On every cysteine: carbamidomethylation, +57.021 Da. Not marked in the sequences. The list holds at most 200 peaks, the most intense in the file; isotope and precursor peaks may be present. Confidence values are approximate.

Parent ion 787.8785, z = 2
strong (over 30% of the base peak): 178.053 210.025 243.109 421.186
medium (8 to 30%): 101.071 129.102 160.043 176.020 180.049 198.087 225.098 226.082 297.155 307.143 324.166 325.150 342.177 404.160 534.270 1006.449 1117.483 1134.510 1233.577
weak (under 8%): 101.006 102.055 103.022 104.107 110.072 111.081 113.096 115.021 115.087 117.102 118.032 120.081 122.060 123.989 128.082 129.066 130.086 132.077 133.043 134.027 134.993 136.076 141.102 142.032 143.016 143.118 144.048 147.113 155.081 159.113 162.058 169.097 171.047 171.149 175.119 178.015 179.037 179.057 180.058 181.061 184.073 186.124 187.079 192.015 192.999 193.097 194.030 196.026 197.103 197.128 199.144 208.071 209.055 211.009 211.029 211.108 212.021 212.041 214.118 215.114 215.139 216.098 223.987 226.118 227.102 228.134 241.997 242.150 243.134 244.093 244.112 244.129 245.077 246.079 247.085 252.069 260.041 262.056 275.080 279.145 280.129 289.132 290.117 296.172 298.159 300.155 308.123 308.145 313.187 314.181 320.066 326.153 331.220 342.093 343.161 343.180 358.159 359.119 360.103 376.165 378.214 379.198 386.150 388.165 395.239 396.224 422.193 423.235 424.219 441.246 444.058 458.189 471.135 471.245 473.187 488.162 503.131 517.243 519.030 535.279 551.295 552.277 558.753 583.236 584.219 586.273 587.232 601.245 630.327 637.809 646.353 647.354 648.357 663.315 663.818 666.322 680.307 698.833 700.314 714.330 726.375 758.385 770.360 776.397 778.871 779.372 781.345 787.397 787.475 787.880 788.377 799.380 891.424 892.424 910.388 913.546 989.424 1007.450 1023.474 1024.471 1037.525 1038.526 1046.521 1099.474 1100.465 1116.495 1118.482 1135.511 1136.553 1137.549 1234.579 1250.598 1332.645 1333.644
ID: QNVVQDDELINCK 99%
Molecular formula: C64H107N19O25S
Monoisotopic mass: 1573.7406 Da
Cleavages seen: 11 of 12
Observed mass: 1573.742 Da
Peak assignments: 421.186: y(3), 243.109: b(2), 325.150: b(3)-NH3, 342.177: b(3), 307.143: y(2), 226.082: b(2)-NH3, 225.098: b(2)-H2O, 129.102: y(1)-H2O, 1006.449: y(8), 1233.577: y(10), 534.270: y(4), 324.166: b(3)-H2O, 1134.510: y(9), 1117.483: y(9)-NH3, 404.160: y(3)-NH3, 101.071: a(1), 424.219: b(4)-NH3, 778.871: parent-H2O++, 147.113: y(1), 228.134: VQ internal, 891.424: y(7), 647.354: y(5), 787.880: parent++, 1234.579: y(10) M+1, 423.235: b(4)-H2O, 275.080: NC internal, 788.377: parent++ M+1, 473.187: DDEL internal, 1023.474: b(9)-H2O, 1135.511: y(9) M+1, 1007.450: y(8) M+1, 360.103: DDE internal, 910.388: b(8)-H2O, 779.372: parent-H2O++ M+1, 776.397: y(6), 1332.645: y(11), 214.118: NV internal, 1116.495: y(9)-H2O, 186.124: NV-CO internal, 488.162: QDDE internal, 171.149: VV-CO internal, 130.086: y(1)-NH3, 1118.482: y(9)-NH3 M+1, 441.246: b(4), 359.119: QDD internal, 133.043: immonium C(cam), 215.114: a(2), 422.193: y(3) M+1, 245.077: DE internal, 244.093: QD internal, 1136.553: b(10)-H2O, 289.132: y(2)-H2O, 342.093: DDE-H2O internal, 781.345: b(7)-H2O, 314.181: a(3), 517.243: y(4)-NH3, 358.159: DEL internal, 290.117: y(2)-NH3, 558.753: y(9)-H2O++, 326.153: b(3)-NH3 M+1, 1333.644: y(11) M+1, 666.322: b(6)-H2O, 551.295: b(5)-H2O, 244.112: b(2) M+1, 1137.549: b(10)-H2O M+1, 247.085: NC-CO internal, 892.424: y(7) M+1, 989.424: y(8)-NH3, 1250.598: b(11)-H2O, 758.385: y(6)-H2O, 648.357: y(5) M+1, 552.277: b(5)-NH3, 243.134: EL internal, 388.165: INC internal, 313.187: NVV internal, 215.139: EL-CO internal, 199.144: VV internal, 343.180: b(3) M+1, 102.055: immonium E, 1024.471: b(9)-H2O M+1, 343.161: VQD internal, 308.145: y(2) M+1, 216.098: QD-CO internal, 458.189: VQDD internal, 471.245: DELI internal, 630.327: y(5)-NH3

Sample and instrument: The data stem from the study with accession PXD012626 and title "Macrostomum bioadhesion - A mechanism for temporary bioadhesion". Sample origin: Macrostomum lignano. For digestion, trypsin was used. Instrument: Q Exactive, HCD.